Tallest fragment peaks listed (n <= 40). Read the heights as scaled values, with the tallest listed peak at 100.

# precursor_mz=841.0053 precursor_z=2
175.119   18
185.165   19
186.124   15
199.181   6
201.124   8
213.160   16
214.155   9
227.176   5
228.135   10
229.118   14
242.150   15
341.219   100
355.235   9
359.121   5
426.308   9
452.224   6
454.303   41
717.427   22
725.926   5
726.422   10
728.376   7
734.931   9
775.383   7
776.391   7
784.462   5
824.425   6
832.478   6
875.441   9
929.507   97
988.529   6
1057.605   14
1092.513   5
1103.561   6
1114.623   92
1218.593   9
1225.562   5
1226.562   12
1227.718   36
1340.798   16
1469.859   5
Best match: IVQLIGKPDSIVSGVR, 99%
Modified residues: none | Theoretical neutral mass: 1679.9934 Da | Bond coverage: 9 of 15 | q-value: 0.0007
Annotation: y(1) +R 175.119, y(7) 717.427, y(9) +PD 929.507, y(10) +K 1057.605, y(11) +G 1114.623, y(12) +I 1227.718, y(13) +L 1340.798, y(14)++ +Q 734.931, y(15)++ +V 784.462, b(2) +IV 213.160, b(3) +Q 341.219, b(4) +L 454.303, y(14)-H2O++ 725.926, y(14)-NH3++ 726.422, a(2) 185.165, a(4) 426.308, internal-GK 186.124, internal-LI-CO 199.181, internal-SI 201.124, internal-QL-CO 214.155, internal-LI 227.176, internal-VQ 228.135, internal-QL 242.150, internal-QLI 355.235

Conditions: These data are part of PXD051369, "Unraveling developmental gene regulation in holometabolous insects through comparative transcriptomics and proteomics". Species sampled: Bombyx mori. The sample: material: whole animal; time: egg, freshly laid (white); stage: egg. The peptides result from digestion with trypsin. The instrument in this experiment was Orbitrap Exploris 480; ions were fragmented by HCD.